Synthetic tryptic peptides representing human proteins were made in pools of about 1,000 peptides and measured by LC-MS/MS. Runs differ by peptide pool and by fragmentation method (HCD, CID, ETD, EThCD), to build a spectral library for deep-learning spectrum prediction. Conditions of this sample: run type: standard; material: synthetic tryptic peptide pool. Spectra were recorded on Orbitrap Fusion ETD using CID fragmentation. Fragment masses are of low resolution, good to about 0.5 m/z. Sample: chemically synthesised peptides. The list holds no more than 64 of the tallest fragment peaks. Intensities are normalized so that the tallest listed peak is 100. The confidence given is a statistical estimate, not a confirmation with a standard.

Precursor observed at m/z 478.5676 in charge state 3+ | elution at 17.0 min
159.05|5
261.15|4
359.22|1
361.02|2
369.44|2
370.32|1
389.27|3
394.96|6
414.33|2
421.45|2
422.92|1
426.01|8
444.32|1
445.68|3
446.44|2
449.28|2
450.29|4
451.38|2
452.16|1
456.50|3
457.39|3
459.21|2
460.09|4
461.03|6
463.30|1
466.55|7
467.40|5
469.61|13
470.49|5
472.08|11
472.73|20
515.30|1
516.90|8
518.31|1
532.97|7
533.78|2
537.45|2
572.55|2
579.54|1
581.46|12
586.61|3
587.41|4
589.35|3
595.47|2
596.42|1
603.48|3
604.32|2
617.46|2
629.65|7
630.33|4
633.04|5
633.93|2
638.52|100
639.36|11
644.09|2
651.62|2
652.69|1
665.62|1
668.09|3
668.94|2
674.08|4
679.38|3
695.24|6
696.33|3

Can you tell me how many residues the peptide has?
Its length is 13 residues.

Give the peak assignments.
159.05 is b2 | 389.27 is y3 | 394.96 is y7++ | 426.01 is y11+++ | 472.73 is precursor-H2O+++ | 516.90 is y9++ | 581.46 is y10++ | 589.35 is y5 | 638.52 is y11++ | 674.08 is y12++

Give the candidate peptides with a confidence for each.
SANEDEAKAETIR (firm)

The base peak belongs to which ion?
Ion y11++ is the peak at m/z 638.52: the last 11 residues (NEDEAKAETIR), charge 2+.